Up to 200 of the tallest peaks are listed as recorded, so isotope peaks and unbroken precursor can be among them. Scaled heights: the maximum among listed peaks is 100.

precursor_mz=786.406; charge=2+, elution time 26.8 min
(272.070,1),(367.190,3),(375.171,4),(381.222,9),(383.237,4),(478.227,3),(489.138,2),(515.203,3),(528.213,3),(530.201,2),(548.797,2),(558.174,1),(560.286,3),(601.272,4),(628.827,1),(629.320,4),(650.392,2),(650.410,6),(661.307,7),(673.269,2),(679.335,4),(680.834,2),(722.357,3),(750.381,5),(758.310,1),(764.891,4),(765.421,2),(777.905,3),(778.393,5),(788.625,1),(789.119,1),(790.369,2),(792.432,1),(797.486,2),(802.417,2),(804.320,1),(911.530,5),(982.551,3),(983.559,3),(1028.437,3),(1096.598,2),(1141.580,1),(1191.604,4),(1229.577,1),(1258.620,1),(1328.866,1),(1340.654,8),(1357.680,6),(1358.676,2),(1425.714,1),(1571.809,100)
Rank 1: TITC(cam)NANFIRPHK - 99%
Modifications: carbamidomethylation on C4 | Elemental formula: C68H110N22O19S | Calculated monoisotopic mass: 1570.8038 Da | Matched intensity: 70% | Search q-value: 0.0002 | Protein match: Phosphatidate phosphatase APP1 catalytic domain-containing protein (Fjoh_1861, A5FIS0) | Location: 103-115 | Taxon: Flavobacterium johnsoniae | Measured neutral mass: 1570.797 Da
Matched peaks: 1571.809 precursor, 381.222 y3, 1340.654 y11-NH3, 661.307 b6, 1357.680 y11, 650.410 y5, 911.530 y7, 375.171 internal ITC(cam), 1191.604 b10, 679.335 y11++, 982.551 y8, 777.905 precursor-NH3++, 983.559 y8 M+1, 1096.598 y9, 548.797 y9++, 797.486 y6, 1358.676 y11 M+1, 1425.714 b12, 758.310 b7-NH3, 628.827 y10++

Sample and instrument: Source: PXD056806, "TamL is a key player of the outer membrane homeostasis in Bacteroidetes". The sample originates from Flavobacterium johnsoniae. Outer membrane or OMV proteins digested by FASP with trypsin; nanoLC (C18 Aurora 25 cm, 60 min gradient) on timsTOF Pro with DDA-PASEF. The sample: medium: CYE medium. Cleavage enzyme: trypsin. Measurements were performed with timsTOF Pro as the instrument.